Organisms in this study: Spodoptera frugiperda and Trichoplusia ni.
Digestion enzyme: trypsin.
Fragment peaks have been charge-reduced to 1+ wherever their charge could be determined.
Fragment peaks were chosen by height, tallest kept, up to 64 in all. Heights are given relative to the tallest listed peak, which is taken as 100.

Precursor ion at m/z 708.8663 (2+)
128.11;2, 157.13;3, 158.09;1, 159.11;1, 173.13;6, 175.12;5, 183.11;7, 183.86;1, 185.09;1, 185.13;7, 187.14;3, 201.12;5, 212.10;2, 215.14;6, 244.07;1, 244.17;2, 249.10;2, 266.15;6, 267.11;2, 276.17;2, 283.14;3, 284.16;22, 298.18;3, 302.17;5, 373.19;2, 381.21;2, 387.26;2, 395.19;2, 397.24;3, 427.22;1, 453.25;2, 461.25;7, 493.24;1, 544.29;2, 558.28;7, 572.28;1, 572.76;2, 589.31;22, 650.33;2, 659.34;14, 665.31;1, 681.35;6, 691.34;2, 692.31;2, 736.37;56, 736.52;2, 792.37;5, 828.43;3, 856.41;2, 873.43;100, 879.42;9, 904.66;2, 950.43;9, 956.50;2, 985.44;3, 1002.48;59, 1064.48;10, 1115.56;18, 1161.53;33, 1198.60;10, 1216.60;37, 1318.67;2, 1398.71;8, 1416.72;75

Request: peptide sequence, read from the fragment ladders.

The neutral mass calculated from the precursor m/z 708.8663 and charge 2+ is 1415.718 Da.

y ladder (C-terminus first), start = water + proton (19.018):
y1 175.12: +156.10 = R
y2 276.17: +101.05 = T
y4 461.25: +185.08 = a gap (could be A + N, or G + Q, in either order)
y5 589.31: +128.06 = Q
y6 736.37: +147.06 = F
y7 873.43: +137.06 = H
y8 1002.48: +129.05 = E
y9 1115.56: +113.08 = L/I
y10 1216.60: +101.04 = T
From the final y ion to the whole peptide (MH+): 200.13 = a gap (could be L/I + S, or T + V, in either order)

b series, reading in from the N-terminus, initial value a proton (1.007):
b2 201.12: +200.11 = a gap (could be L/I + S, or T + V, in either order)
b3 302.17: +101.05 = T
b? 681.35: +379.18 = an unresolved gap
b? 828.43: +147.08 = F

Partial sequence: (200.11 Da)TLEHFQ(185.08 Da)TR. I and L are not distinguished.

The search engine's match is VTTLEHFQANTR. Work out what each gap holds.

200.11 Da is VT, whose residues add up to 200.116.
185.08 Da is AN, whose residues add up to 185.080.
The peptide's calculated mass is 1415.716 Da.

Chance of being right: 0.99
Peaks accounted for:
y(1)-NH3: 158.09
a(2): 173.13
y(1): 175.12
b(2)-H2O: 183.11
internal TL-CO: 187.14
b(2): 201.12
internal TL: 215.14
internal EH-H2O: 249.10
internal EH: 267.11
y(2): 276.17
b(3)-H2O: 284.16
b(3): 302.17
y(3)-NH3: 373.19
b(4)-H2O: 397.24
y(4): 461.25
y(9)++: 558.28
y(5)-NH3: 572.28
y(5): 589.31
y(11)-H2O++: 650.33
y(11)++: 659.34
b(6): 681.35
y(6): 736.37
b(7): 828.43
y(7)-NH3: 856.41
y(7): 873.43
y(8)-NH3: 985.44
y(8): 1002.48
y(9): 1115.56
y(10)-H2O: 1198.60
y(10): 1216.60
p: 1416.72